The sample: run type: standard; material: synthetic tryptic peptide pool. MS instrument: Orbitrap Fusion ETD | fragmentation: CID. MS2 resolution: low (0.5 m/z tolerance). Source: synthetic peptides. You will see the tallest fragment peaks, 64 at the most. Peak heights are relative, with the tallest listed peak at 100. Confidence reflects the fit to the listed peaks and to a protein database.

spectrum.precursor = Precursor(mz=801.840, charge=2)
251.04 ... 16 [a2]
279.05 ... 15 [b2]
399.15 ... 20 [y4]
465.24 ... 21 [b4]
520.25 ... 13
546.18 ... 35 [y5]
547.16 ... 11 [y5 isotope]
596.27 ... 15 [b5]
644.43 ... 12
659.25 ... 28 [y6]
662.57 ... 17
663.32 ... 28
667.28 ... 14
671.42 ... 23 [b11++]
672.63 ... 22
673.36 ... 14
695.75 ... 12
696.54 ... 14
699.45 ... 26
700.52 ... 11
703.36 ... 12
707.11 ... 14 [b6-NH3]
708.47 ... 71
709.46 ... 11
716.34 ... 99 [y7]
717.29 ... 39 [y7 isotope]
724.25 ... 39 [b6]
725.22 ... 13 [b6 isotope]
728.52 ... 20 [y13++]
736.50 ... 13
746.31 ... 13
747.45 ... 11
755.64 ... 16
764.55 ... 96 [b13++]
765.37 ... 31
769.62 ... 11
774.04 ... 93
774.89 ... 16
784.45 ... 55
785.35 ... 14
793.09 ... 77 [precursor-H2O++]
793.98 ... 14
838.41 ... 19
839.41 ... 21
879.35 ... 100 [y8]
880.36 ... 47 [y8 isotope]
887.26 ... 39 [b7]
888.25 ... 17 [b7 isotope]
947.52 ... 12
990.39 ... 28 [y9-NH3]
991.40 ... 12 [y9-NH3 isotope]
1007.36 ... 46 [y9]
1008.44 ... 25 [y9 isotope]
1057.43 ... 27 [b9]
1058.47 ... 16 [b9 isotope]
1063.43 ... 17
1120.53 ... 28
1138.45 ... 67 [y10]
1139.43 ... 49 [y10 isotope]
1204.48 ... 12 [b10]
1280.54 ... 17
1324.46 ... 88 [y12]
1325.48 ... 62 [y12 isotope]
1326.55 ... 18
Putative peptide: FMGEMQYGLFHGEG, firm, 99%
Explained intensity: 64%
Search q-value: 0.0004
Specificity: one end was not made by the enzyme
Order not shown by the fragments: G3-E4, G12-E13